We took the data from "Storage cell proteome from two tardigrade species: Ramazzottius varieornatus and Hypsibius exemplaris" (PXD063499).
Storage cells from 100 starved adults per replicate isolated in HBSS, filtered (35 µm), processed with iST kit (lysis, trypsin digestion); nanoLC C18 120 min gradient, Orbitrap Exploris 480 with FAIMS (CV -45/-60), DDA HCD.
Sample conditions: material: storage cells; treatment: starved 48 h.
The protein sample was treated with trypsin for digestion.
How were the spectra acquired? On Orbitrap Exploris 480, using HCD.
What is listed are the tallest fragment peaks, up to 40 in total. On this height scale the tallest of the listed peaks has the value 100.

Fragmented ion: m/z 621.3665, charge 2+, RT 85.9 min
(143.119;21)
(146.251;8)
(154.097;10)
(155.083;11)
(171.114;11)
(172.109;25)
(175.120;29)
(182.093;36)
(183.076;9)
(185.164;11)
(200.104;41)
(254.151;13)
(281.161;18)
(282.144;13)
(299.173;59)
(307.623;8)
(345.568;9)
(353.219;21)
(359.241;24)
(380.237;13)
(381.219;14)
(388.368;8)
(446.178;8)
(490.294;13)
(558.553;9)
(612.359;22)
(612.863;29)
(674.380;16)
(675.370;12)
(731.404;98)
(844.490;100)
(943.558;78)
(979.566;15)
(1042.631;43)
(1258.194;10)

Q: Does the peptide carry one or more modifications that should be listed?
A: No, nothing to report.

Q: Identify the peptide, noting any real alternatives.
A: QAVVLGSLDALR - 0.99

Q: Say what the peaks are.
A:
y1	175.120
y3	359.241
y6	674.380
y7	731.404
y8	844.490
y9	943.558
y10	1042.631
b2	200.104
b3	299.173
b2-H2O	182.093
b2-NH3	183.076
b3-H2O	281.161
b3-NH3	282.144
b4-NH3	381.219
a2	172.109
parent-H2O(2+)	612.359
internal-AV-CO	143.119
internal-AV	171.114
parent-H2O(2+) 13C	612.863

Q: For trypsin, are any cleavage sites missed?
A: None.